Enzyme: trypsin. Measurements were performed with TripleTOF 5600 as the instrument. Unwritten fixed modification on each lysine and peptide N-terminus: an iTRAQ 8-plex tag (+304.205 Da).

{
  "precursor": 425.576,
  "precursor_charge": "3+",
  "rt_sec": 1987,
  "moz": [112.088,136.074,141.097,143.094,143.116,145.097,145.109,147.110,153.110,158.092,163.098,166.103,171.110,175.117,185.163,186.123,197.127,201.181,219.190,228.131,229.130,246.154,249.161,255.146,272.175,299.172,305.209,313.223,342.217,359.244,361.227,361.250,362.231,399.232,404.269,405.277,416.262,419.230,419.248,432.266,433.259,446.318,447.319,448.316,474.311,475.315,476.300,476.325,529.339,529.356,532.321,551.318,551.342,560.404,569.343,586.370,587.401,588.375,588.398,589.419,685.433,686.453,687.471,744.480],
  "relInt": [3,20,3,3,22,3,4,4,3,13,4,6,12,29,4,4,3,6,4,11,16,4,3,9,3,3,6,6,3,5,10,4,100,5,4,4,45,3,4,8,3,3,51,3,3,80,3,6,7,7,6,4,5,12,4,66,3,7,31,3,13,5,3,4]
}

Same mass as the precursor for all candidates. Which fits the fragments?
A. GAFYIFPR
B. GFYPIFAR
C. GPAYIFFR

Option A, GAFYIFPR. Tally of matched b and y ions: 5 for A, 3 for B and 2 for C.

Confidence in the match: high, 98%
Peak annotations: [(136.074, "imm(Y)"), (158.092, "y1-NH3"), (175.117, "y1"), (255.146, "y2-NH3"), (272.175, "y2"), (305.209, "tag ion"), (362.231, "b1"), (405.277, "a2"), (419.248, "y3"), (532.321, "y4")]